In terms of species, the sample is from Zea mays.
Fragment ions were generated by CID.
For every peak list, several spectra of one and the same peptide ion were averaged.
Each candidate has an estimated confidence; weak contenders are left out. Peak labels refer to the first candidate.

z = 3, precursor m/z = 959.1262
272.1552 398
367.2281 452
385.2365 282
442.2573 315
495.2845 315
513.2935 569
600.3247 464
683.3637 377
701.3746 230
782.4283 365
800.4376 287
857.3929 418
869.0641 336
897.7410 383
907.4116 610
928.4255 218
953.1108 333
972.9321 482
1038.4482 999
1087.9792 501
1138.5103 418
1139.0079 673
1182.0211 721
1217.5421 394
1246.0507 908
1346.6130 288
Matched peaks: 857.3929 = y7; 928.4255 = y8; 907.4116 = y17++; 972.9321 = y18++; 1038.4482 = y19++; 1087.9792 = y20++; 1138.5103 = y21++; 1182.0211 = y22++; 1217.5421 = y23++; 1246.0507 = y24++; 897.7410 = y26+++; 272.1552 = b3; 385.2365 = b4; 442.2573 = b5; 513.2935 = b6; 600.3247 = b7; 701.3746 = b8; 800.4376 = b9; 367.2281 = b4-H2O; 495.2845 = b6-H2O; 683.3637 = b8-H2O; 782.4283 = b9-H2O; 953.1108 = parent-H2O+++; 1139.0079 = y21++ iso1
Interpretation: ALSLGASTVMMGSFLAGSHEAPGTYEYK, probability 90%
Mods: none; Bond coverage: 12 of 27; Order not shown by the fragments: A1-L2, G12-E20, P22-K28